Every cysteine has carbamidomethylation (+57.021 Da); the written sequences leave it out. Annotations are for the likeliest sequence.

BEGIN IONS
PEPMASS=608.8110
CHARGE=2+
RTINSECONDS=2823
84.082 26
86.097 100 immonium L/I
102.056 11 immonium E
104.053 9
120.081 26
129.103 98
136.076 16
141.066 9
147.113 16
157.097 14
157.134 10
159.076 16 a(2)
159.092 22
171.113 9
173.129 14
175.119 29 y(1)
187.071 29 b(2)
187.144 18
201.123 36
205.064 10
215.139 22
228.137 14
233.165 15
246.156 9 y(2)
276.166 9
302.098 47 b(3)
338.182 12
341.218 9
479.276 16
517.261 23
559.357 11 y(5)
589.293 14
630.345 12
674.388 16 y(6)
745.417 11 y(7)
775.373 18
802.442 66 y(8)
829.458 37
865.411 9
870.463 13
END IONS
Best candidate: GEDIGADTVLAR (99%)
Formula: C50H85N15O20 | Monoisotopic mass: 1215.6095 Da | Mass error: -1.7 ppm | Share of listed intensity explained: 38% | Backbone bonds with an ion: 8 of 11 | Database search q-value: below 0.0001 | Neutral mass: 1215.607 Da | Order not fixed by the main ion series: G1-E2, T8-L10

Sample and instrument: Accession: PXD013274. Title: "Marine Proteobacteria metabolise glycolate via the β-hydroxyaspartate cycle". The specimen is from Paracoccus denitrificans PD1222. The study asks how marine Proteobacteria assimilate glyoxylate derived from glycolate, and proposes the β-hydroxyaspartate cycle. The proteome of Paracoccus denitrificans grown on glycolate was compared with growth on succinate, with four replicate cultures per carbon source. The sample: strain: PD1222; material: cells; time: mid-exponential phase; extract: SDS lysate, tryptic peptides (SP3). Protease used: trypsin. Instrument | Q Exactive.